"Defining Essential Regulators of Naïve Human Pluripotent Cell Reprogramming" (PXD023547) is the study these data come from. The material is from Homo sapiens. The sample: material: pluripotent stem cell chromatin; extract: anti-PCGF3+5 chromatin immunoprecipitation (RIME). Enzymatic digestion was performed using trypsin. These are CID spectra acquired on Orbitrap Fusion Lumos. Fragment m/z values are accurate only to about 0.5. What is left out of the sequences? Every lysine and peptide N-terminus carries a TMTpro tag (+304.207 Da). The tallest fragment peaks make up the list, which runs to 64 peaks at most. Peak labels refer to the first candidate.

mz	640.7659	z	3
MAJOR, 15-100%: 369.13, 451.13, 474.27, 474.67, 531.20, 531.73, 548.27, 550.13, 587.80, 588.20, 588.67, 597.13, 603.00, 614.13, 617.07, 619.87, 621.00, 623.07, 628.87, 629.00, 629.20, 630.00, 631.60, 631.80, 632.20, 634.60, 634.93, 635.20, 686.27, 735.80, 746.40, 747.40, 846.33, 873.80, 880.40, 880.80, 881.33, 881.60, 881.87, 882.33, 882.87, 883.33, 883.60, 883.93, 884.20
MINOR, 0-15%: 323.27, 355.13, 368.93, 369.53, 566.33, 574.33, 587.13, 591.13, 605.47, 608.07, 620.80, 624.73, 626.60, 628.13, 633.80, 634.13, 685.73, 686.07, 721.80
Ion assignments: y1 +K = 451.13, y4 +PVV = 746.40, b4(2+) = 531.20, b5(2+) +L = 587.80, b7(2+) +PV = 686.27, b8(2+) +V = 735.80, p-18(3+) = 634.93, y4 isotope = 747.40
Proposed peptide: KPINLPVVK, fairly confident
Elemental formula: C72[13C]21H161N15[15N]6O20
Monoisotopic mass: 1919.2753 Da
Share of listed intensity explained: 22%
Backbone bonds with an ion: 4 of 8
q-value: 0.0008
Source protein: U11/U12 small nuclear ribonucleoprotein 35 kDa protein (SNRNP35, Q16560)
Residues: 164-172
Residues the ladder does not order: K1-N4, P6-V7